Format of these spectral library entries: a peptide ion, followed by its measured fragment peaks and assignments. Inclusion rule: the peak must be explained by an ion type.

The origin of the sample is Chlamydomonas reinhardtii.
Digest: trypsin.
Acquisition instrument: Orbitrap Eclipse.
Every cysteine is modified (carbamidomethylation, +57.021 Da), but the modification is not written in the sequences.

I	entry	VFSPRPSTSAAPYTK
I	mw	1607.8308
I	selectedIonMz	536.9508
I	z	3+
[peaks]
- 219.149;32.4 <a2>
- 230.150;1.3 <y2-H2O>
- 235.108;1.3 <internal FS>
- 247.144;17.6 <b2>
- 248.161;4.3 <y2>
- 334.176;3.9 <b3>
- 362.171;1.9 <internal PYT>
- 490.266;1.0 <y4-H2O>
- 508.277;11.5 <y4>
- 530.948;11.4 <precursor-H2O 3+>
- 579.314;3.1 <y5>
- 638.338;20.7 <y12 2+>
- 650.351;2.1 <y6>
- 672.849;4.7 <y13-H2O 2+>
- 681.855;100.0 <y13 2+>
- 737.382;2.6 <y7>
- 746.383;6.2 <y14-H2O 2+>
- 755.388;31.7 <y14 2+>
- 855.432;7.8 <b8-NH3>
- 1022.515;1.8 <y10>
//
Confidence: 99%